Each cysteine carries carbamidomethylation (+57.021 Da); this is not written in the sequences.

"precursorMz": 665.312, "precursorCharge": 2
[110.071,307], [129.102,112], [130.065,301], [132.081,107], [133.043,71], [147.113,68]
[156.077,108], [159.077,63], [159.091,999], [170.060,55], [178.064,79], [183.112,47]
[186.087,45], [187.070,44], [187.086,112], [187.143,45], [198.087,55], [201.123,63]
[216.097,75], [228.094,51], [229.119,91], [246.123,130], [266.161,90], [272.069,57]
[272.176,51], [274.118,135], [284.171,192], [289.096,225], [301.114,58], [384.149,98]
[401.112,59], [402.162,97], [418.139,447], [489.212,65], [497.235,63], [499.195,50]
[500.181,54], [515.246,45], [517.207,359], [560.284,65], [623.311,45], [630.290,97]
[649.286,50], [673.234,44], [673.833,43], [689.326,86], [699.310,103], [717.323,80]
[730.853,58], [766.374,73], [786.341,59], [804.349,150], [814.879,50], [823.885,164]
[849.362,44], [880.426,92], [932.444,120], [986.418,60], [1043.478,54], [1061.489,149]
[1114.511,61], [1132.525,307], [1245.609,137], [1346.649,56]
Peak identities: no assignments
Sequence: unknown
Measured neutral mass: 1328.609 Da

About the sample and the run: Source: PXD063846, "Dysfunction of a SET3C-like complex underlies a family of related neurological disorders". The material is from Mus musculus. Sample conditions: strain: Flp-In T-REx 293; material: cells; genotype: TBLR1 knockout; treatment: bait: wild-type TBLR1-mCherry. Digestion protease: trypsin. Method used for fragmentation: HCD.